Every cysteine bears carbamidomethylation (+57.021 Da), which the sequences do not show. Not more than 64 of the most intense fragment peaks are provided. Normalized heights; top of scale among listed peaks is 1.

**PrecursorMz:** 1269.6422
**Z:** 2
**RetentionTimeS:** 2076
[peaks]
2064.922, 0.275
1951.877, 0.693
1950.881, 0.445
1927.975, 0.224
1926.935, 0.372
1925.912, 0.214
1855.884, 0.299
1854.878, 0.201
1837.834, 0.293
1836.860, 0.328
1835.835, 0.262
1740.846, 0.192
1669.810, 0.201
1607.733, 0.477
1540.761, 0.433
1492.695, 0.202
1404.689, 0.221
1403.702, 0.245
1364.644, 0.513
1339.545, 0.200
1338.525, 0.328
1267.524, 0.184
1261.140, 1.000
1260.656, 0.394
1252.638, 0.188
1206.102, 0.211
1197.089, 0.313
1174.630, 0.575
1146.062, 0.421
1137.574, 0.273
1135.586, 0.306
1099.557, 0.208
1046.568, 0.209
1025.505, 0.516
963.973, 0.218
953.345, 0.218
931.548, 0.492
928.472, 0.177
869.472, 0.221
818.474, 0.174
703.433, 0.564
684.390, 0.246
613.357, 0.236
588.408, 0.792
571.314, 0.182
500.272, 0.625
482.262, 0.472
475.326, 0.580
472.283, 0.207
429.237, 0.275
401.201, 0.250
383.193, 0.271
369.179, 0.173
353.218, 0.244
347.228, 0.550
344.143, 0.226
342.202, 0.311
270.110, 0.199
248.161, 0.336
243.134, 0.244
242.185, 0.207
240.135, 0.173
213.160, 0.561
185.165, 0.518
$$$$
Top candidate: VLESAIANAEHNDGADIDDLKVTK
Est. probability: 99%
Other contenders: none
PTMs: none | Precursor error: +3.5 ppm | Explained intensity: 72% | Bonds covered: 19 of 23 | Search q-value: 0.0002 | Order not shown by the fragments: V1-L2, N12-D13, G14-A15, T23-K24
Matched peaks: 185.17 [a2]; 213.16 [b2]; 242.19 [int(LK)]; 243.13 [int(LE)]; 248.16 [y2]; 342.20 [b3]; 344.14 [int(DID)]; 347.23 [y3]; 401.20 [int(LESA)]; 429.24 [b4]; 475.33 [y4]; 482.26 [b5-H2O]; 500.27 [b5]; 588.41 [y5]; 613.36 [b6]; 684.39 [b7]; 703.43 [y6]; 818.47 [y7]; 869.47 [b9]; 931.55 [y8]; 1046.57 [y9]; 1135.59 [b11]; 1146.06 [b22²⁺]; 1174.63 [y11]; 1261.14 [precursor-NH3²⁺]; 1364.64 [b13]; 1403.70 [y13]; 1492.70 [b15]; 1540.76 [y14]; 1607.73 [b16]; 1669.81 [y15]; 1740.85 [y16]; 1835.84 [b18]; 1836.86 [y17-H2O]; 1837.83 [y17-NH3]; 1854.88 [y17]; 1855.88 [y17 iso1]; 1925.91 [y18]; 1950.88 [b19]; 1951.88 [b19 iso1]

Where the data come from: Sample conditions: method: data-dependent acquisition. Enzymatic digestion was performed using trypsin. Precursor fragmentation: HCD.